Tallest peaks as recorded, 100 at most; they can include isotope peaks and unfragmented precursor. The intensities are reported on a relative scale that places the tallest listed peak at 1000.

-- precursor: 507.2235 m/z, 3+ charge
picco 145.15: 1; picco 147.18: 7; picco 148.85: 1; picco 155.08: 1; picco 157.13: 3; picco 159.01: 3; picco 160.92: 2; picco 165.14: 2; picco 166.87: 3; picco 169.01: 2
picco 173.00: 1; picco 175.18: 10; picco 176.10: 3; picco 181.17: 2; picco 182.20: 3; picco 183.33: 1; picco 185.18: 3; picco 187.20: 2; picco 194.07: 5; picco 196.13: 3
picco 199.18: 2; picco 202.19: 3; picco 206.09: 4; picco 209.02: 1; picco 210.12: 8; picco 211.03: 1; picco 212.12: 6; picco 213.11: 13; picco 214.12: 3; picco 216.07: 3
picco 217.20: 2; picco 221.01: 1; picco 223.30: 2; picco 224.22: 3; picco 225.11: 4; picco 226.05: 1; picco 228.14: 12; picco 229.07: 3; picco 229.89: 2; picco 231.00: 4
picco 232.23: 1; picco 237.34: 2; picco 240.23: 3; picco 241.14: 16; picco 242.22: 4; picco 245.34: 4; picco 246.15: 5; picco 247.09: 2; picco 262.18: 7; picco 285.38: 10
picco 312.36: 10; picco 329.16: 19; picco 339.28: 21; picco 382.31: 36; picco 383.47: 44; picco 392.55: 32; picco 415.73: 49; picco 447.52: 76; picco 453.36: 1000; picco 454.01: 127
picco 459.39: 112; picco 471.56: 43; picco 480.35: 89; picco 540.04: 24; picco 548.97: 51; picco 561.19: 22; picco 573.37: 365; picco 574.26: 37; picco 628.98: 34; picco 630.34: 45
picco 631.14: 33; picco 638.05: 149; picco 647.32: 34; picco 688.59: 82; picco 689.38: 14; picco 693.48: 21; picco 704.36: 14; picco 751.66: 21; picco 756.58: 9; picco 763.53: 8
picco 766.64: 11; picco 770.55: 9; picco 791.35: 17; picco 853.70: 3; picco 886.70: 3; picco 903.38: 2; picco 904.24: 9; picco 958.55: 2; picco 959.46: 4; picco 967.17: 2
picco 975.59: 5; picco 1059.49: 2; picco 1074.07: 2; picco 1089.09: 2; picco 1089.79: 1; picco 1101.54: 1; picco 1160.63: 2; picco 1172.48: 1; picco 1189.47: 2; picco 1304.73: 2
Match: GSTEWENSHYGPR
Reliability: firm, 99%
Formula: C65H90N20O23 | Calculated mass: 1518.6488 Da | Error: -0.1 ppm | Bonds covered: 5 of 12 | Organism: Mus musculus | Neutral mass: 1518.649 Da | Residues whose order the peaks leave open: G1-S2, N7-R13
Annotation: 415.73 is y7^2, 480.35 is y8^2, 573.37 is y9^2, 638.05 is y10^2, 688.59 is y11^2, 459.39 is y11^3, 561.19 is b5, 628.98 is y10-18^2, 453.36 is y11-18^3

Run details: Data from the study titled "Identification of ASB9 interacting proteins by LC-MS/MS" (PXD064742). The material is from Mus musculus. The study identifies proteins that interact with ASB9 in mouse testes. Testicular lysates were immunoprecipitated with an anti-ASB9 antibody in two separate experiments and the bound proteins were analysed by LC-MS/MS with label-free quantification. Protease: trypsin. The mass spectrometer used for acquisition was LTQ Orbitrap Velos. The fragment scans are low resolution (about ±0.5 m/z).